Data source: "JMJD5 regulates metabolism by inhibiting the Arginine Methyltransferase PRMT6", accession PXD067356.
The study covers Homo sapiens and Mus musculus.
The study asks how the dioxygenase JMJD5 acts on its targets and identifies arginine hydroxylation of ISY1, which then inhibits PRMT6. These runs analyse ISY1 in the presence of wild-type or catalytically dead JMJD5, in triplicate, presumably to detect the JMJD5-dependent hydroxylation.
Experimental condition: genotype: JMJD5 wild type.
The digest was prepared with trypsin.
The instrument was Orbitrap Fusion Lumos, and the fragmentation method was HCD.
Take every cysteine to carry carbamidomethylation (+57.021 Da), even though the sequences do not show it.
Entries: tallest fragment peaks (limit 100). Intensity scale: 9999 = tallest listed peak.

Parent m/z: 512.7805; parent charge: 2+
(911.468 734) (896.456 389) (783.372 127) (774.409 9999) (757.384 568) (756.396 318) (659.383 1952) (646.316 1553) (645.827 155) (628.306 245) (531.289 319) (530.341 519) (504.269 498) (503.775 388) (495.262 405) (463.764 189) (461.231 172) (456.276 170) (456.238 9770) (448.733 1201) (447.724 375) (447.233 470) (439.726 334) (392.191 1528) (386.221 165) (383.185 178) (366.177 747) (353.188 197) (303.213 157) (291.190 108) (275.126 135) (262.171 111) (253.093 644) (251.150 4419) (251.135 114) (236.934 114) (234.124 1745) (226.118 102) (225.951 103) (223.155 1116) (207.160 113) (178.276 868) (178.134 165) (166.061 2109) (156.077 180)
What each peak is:
y2: 303.213
y4: 530.341
y5: 659.383
y6: 774.409
y7: 911.468
y7++: 456.238
b2: 251.150
b3: 366.177
b7++: 439.726
y6-H2O: 756.396
y6-NH3: 757.384
y7-H2O++: 447.233
y7-NH3++: 447.724
a2: 223.155
p-H2O++: 503.775
p-NH3++: 504.269
int HD: 253.093
Leading candidate: IHDENLRK 0.99
PTMs: none
Elemental formula: C43H73N15O14
Precursor error: +0.3 ppm
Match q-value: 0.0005
Residues the ladder does not order: N5-L6